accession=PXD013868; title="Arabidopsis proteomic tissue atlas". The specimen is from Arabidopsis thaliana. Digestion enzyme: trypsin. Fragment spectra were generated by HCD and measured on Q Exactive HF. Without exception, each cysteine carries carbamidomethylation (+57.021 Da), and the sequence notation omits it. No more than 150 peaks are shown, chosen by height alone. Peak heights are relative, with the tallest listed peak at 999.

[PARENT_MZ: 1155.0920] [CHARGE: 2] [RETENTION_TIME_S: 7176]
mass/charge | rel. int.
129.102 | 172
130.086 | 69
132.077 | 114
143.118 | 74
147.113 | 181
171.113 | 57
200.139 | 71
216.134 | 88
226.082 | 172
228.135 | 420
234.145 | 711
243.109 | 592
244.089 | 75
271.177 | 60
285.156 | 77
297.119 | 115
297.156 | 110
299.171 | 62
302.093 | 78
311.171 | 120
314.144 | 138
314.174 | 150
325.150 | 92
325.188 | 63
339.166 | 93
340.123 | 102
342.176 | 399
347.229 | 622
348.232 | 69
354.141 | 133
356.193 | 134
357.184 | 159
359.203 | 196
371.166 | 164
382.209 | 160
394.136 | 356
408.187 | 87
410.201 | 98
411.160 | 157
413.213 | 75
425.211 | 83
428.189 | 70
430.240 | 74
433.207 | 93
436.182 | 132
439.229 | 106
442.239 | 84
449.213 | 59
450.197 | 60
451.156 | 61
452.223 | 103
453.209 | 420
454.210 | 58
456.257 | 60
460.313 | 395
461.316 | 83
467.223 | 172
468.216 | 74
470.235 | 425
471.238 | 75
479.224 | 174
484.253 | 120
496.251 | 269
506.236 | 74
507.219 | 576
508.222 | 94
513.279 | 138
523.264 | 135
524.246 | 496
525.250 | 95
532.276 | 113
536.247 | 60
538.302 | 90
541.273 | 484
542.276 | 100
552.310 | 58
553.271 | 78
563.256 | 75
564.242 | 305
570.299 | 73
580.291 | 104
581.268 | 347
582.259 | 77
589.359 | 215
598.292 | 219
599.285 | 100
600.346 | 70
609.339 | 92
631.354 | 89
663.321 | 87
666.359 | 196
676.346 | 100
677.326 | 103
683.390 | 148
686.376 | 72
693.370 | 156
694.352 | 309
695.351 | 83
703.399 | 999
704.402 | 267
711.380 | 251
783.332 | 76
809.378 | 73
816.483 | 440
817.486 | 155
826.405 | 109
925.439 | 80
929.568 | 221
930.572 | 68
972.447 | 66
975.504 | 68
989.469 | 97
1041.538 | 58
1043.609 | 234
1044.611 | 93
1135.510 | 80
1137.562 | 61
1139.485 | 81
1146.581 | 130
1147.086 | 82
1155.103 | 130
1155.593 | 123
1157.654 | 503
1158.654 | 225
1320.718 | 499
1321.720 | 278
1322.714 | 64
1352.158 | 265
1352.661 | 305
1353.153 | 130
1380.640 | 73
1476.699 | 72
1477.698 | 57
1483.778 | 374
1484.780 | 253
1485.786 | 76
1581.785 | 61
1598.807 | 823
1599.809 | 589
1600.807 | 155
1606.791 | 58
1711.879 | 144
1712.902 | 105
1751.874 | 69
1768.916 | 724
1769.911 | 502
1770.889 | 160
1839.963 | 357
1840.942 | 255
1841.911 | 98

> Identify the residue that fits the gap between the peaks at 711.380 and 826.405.
Between the peaks lies a gap of 115.025, matching aspartate (D), for which the residue mass is 115.027.

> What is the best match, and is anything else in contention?
- GGINQAGIDYYNNLINELLSK | 0.99

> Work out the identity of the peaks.
y(1)-H2O at 129.10, y(1)-NH3 at 130.09, internal GI-CO at 143.12, y(1) at 147.11, internal GI at 171.11, a(3) at 200.14, y(2)-H2O at 216.13, b(3) at 228.14, y(2) at 234.15, internal NQ at 243.11, internal GIN at 285.16, internal NQA at 314.14, b(4)-NH3 at 325.15, b(4) at 342.18, y(3) at 347.23, y(3) isotope at 348.23, internal INQ at 356.19, internal NQAG at 371.17, internal GINQ at 413.21, a(5) at 442.24, b(5)-H2O at 452.22, b(5)-NH3 at 453.21, b(5)-NH3 isotope at 454.21, y(4) at 460.31, y(4) isotope at 461.32, b(5) at 470.24, b(5) isotope at 471.24, a(6) at 513.28, b(6)-H2O at 523.26, b(6)-NH3 at 524.25, b(6)-NH3 isotope at 525.25, b(6) at 541.27, b(6) isotope at 542.28, a(7) at 570.30, b(7)-NH3 at 581.27, y(5) at 589.36, b(7) at 598.29, y(6)-NH3 at 686.38, b(8)-H2O at 693.37, b(8)-NH3 at 694.35, b(8)-NH3 isotope at 695.35, y(6) at 703.40, y(6) isotope at 704.40, b(8) at 711.38, b(9)-NH3 at 809.38, y(7) at 816.48, y(7) isotope at 817.49, b(9) at 826.41, y(8) at 929.57, y(8) isotope at 930.57, b(10)-NH3 at 972.45, y(17)-H2O²⁺ at 975.50, b(10) at 989.47, y(18)²⁺ at 1041.54, y(9) at 1043.61, y(9) isotope at 1044.61, b(11)-NH3 at 1135.51, p-NH3²⁺ at 1146.58, p-NH3²⁺ isotope at 1147.09, y(10) at 1157.65, y(10) isotope at 1158.65, y(11) at 1320.72, y(11) isotope at 1321.72, y(11) 2nd isotope at 1322.71, y(12) at 1483.78, y(12) isotope at 1484.78, y(12) 2nd isotope at 1485.79, y(13)-NH3 at 1581.79, y(13) at 1598.81, y(13) isotope at 1599.81, y(13) 2nd isotope at 1600.81, b(15) at 1606.79, y(14) at 1711.88, y(15)-NH3 at 1751.87, y(15) at 1768.92, y(15) isotope at 1769.91, y(16) at 1839.96

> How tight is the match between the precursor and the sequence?
A theoretical m/z of 1155.0922 puts the error at -0.2 ppm.